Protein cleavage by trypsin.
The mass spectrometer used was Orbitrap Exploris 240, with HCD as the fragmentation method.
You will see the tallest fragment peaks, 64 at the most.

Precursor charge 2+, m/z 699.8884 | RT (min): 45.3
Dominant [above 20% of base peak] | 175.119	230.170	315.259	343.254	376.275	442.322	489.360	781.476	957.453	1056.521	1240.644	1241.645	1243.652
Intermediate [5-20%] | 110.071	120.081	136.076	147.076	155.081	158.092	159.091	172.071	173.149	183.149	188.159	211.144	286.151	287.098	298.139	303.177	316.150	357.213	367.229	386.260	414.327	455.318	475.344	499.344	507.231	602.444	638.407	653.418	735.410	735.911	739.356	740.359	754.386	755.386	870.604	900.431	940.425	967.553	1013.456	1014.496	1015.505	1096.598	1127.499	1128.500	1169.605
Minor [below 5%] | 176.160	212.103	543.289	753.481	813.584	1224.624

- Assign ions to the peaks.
  230.17 [tag ion]; 343.25 [b1]; 1056.52 [y10]; 315.26 [a1]; 957.45 [y9]; 175.12 [y1]; 781.48 [b6]; 442.32 [b2]; 303.18 [y3]; 900.43 [y8]; 499.34 [b3]; 159.09 [immonium W]; 158.09 [y1-NH3]; 1096.60 [b8]; 940.43 [y9-NH3]; 414.33 [a2]; 967.55 [b7]; 653.42 [b5]; 286.15 [y3-NH3]; 753.48 [a6]; 212.10 [internal GPG]

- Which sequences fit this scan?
  [+229.1629]-LVGPGQWEGAR
Posterior probability: 0.99

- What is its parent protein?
  Dimethylaniline monooxygenase [N-oxide-forming] 2 (Fmo2, Q8K2I3), residues 475 to 485.

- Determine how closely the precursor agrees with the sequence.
  With a calculated m/z of 699.8882, the error comes to +0.3 ppm.